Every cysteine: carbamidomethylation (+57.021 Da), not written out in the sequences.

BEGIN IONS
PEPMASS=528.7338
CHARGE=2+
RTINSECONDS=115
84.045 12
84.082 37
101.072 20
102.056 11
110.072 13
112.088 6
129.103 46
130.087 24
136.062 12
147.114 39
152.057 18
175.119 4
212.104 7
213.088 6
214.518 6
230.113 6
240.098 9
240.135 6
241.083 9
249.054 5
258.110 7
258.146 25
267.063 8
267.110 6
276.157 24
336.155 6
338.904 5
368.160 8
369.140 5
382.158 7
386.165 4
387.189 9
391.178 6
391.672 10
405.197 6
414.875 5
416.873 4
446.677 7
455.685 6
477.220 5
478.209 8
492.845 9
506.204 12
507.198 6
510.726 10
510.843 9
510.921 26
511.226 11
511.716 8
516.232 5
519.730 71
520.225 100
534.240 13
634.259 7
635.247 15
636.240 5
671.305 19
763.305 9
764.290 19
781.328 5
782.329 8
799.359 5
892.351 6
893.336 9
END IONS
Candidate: QEQHEEEK
Est. probability: 99%
Modified residues: none
Formula: C42H65N13O19
Monoisotopic mass: 1055.4520 Da
Precursor error: +1.0 ppm
Protein's organism: Homo sapiens
Observed mass: 1055.453 Da
Order taken from the database: Q1-E2
Peaks accounted for: 147.114 (y1); 276.157 (y2); 405.197 (y3); 534.240 (y4); 671.305 (y5); 336.155 (y5^2); 799.359 (y6); 258.110 (b2); 386.165 (b3); 455.685 (b7^2); 129.103 (y1-H2O); 130.087 (y1-NH3); 258.146 (y2-H2O); 387.189 (y3-H2O); 516.232 (y4-H2O); 782.329 (y6-NH3); 391.178 (y6-H2O^2); 391.672 (y6-NH3^2); 240.098 (b2-H2O); 241.083 (b2-NH3); 368.160 (b3-H2O); 369.140 (b3-NH3); 506.204 (b4-NH3); 634.259 (b5-H2O); 635.247 (b5-NH3); 763.305 (b6-H2O); 764.290 (b6-NH3); 382.158 (b6-H2O^2); 892.351 (b7-H2O); 893.336 (b7-NH3); 446.677 (b7-H2O^2); 101.072 (a1); 230.113 (a2); 519.730 (p-H2O^2); 520.225 (p-NH3^2); 267.110 (HE internal); 84.045 (imm(E-H2O)); 84.082 (imm(K-NH3)); 102.056 (imm(E)); 110.072 (imm(H))

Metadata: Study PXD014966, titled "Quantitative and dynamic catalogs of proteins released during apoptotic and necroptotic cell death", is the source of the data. Source species: Homo sapiens. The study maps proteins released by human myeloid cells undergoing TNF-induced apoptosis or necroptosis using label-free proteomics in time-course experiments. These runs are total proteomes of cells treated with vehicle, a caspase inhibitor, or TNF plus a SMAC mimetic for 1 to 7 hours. Sample conditions: time: 7 h; method: label-free. Protein cleavage by trypsin. Fragmentation | HCD.